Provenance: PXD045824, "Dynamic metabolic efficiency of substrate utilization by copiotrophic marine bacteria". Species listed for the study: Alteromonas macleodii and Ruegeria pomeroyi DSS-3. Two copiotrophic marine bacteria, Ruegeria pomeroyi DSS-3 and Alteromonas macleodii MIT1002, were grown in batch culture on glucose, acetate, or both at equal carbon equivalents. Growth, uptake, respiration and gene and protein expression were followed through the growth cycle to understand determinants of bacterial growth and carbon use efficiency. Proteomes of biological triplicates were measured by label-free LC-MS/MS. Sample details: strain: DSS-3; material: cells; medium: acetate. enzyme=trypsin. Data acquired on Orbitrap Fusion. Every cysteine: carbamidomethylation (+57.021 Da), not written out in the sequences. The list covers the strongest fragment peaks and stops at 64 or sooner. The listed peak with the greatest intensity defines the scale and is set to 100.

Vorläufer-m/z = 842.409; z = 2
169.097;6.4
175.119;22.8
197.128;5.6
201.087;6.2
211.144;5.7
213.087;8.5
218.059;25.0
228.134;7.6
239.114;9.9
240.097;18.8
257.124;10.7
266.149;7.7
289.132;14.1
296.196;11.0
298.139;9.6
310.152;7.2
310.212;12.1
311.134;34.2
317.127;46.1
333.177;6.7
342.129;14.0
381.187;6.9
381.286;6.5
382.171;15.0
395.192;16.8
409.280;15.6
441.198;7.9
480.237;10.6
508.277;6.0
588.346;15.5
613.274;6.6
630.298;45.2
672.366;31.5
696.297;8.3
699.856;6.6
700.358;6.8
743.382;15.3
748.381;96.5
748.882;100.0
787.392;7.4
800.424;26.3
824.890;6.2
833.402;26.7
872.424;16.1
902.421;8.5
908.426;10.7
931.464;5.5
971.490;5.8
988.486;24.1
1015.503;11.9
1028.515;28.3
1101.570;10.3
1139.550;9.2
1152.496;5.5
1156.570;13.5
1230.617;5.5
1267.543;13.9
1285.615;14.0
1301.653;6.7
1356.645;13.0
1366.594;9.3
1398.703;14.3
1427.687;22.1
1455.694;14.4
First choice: QQAAEQGVELPGWDR (near certain)
Formula: C72H110N22O25
Bonds covered: 10 of 14
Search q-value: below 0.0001
Organism: Ruegeria pomeroyi
Observed mass: 1682.803 Da
Assigned peaks:
169.097;6.4 <none>
175.119;22.8 <y1>
197.128;5.6 <none>
201.087;6.2 <none>
211.144;5.7 <none>
213.087;8.5 <none>
218.059;25.0 <none>
228.134;7.6 <none>
239.114;9.9 <b2-18>
240.097;18.8 <b2-17>
257.124;10.7 <b2>
266.149;7.7 <none>
289.132;14.1 <none>
296.196;11.0 <none>
298.139;9.6 <none>
310.152;7.2 <b3-18>
310.212;12.1 <none>
311.134;34.2 <b3-17>
317.127;46.1 <none>
333.177;6.7 <none>
342.129;14.0 <none>
381.187;6.9 <b4-18>
381.286;6.5 <none>
382.171;15.0 <b4-17>
395.192;16.8 <none>
409.280;15.6 <none>
441.198;7.9 <none>
480.237;10.6 <none>
508.277;6.0 <none>
588.346;15.5 <none>
613.274;6.6 <y5-17>
630.298;45.2 <y5>
672.366;31.5 <none>
696.297;8.3 <b7-17>
699.856;6.6 <none>
700.358;6.8 <none>
743.382;15.3 <y6>
748.381;96.5 <none>
748.882;100.0 <none>
787.392;7.4 <none>
800.424;26.3 <none>
824.890;6.2 <none>
833.402;26.7 <p-18^2>
872.424;16.1 <y7>
902.421;8.5 <none>
908.426;10.7 <none>
931.464;5.5 <none>
971.490;5.8 <y8>
988.486;24.1 <none>
1015.503;11.9 <none>
1028.515;28.3 <y9>
1101.570;10.3 <none>
1139.550;9.2 <y10-17>
1152.496;5.5 <none>
1156.570;13.5 <y10>
1230.617;5.5 <none>
1267.543;13.9 <none>
1285.615;14.0 <y11>
1301.653;6.7 <none>
1356.645;13.0 <y12>
1366.594;9.3 <none>
1398.703;14.3 <none>
1427.687;22.1 <y13>
1455.694;14.4 <none>
Apparently also in the isolation window: SVPPAELGMPDQALTR (2+), giving y5 = 588.346; y7 = 800.424; y8 = 931.464; y9 = 988.486; y10 = 1101.570; y11 = 1230.617; y12 = 1301.653; y13 = 1398.703